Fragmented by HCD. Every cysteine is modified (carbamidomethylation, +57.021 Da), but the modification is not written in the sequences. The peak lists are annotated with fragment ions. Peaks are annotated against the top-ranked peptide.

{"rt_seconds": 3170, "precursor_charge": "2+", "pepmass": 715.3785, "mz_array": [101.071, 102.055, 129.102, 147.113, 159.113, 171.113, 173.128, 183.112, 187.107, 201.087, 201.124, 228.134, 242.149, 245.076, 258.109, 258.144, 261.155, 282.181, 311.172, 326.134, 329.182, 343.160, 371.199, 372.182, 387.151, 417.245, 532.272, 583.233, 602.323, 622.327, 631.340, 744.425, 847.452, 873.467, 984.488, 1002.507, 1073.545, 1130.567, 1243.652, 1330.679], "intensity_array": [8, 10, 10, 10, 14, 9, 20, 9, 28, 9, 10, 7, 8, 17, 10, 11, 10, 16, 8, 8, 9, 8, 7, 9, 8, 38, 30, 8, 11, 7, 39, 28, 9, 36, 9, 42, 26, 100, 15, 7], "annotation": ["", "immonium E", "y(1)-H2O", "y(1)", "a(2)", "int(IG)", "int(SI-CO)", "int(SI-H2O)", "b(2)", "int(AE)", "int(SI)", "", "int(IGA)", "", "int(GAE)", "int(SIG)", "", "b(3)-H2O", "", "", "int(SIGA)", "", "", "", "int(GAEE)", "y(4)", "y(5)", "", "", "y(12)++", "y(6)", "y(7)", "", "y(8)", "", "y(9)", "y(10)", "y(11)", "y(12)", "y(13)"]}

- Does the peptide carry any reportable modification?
  No modifications to list.

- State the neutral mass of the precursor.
  The m/z less the proton mass (1.00728), all multiplied by 2, is 1428.742 Da.

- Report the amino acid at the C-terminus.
  It is lysine (K).

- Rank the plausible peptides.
  VSIGAEEIVDGNVK - 99%

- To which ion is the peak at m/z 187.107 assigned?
  The signal at m/z 187.107 corresponds to b(2), namely the first 2 residues (VS), charge 1+.

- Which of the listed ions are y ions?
  y1, y4, y5, y6, y7, y8, y9, y10, y11, y12 and y13.

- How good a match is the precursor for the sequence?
  Calculated m/z 715.3803 implies an error of -2.5 ppm.

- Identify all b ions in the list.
  b2.